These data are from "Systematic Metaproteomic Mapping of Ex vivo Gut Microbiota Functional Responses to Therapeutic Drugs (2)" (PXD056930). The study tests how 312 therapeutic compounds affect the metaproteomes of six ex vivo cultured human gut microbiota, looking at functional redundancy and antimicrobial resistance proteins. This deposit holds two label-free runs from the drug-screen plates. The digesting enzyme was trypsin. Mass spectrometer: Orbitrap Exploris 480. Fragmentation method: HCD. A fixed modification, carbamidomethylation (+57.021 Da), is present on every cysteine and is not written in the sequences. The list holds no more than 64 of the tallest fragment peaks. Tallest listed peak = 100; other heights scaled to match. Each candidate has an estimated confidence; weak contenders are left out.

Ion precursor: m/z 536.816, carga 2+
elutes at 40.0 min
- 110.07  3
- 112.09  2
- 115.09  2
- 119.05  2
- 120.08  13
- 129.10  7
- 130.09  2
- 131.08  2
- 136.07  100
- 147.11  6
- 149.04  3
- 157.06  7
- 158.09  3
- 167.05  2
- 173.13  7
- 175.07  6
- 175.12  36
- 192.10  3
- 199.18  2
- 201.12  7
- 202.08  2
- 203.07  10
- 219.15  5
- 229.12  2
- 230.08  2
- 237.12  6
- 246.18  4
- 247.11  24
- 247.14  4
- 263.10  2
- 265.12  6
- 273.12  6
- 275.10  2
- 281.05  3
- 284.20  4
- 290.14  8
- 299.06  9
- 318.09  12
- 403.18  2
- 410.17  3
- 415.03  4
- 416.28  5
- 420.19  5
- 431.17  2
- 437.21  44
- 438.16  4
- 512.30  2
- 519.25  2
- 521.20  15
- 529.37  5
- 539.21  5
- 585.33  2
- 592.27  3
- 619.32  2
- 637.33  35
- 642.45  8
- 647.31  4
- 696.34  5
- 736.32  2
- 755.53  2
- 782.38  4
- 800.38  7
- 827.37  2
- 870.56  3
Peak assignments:
* 147.11 = y_1 +K
* 246.18 = y_2 +V
* 416.28 = y_4 +AV
* 529.37 = y_5 +I
* 642.45 = y_6 +L
* 431.17 = b_4
* 129.10 = y_1-H2O
* 130.09 = y_1-NH3
* 403.18 = a_4
Possible identities:
  SVDELIAVVK | 85%
  something unlisted | 15%
Molecular formula: C48H85N11O16
Residues the ladder does not order: S1-E4, A7-V8